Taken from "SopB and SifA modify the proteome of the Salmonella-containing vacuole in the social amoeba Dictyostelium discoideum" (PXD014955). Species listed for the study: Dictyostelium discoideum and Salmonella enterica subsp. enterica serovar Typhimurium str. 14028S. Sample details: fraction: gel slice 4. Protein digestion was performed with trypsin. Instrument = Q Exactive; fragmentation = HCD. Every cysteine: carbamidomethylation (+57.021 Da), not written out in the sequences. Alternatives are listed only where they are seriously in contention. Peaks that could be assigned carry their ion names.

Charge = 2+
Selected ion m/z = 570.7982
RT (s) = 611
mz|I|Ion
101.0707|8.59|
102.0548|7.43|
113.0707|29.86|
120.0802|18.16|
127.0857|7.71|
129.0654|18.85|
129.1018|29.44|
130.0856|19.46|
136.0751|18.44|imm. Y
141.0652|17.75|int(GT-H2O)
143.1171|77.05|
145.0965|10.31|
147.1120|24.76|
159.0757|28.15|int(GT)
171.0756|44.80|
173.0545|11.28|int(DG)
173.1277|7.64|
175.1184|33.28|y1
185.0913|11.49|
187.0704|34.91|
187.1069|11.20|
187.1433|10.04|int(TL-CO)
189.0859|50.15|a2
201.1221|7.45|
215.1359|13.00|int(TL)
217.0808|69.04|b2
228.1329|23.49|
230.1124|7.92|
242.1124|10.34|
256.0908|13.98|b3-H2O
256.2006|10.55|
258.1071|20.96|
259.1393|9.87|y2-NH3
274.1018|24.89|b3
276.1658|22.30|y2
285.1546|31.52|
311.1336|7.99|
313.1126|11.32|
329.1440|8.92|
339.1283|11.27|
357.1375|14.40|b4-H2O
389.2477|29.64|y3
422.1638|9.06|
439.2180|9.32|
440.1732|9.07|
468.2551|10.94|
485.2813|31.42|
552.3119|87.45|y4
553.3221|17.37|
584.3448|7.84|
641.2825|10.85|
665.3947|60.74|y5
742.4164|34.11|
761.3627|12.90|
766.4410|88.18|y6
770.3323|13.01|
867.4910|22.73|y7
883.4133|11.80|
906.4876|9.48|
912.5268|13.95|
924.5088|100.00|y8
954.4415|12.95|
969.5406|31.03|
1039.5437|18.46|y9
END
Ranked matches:
1. TDGTTLYITR | firm, 99%
Modifications: none
Theoretical neutral mass: 1139.5823 Da
Precursor mass error: -0.4 ppm
Intensity explained: 50%
Backbone bonds with an ion: 9 of 9
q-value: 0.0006
Protein: Probable arginine--tRNA ligase, cytoplasmic (argS1, Q558Z0)
Protein positions: 326-335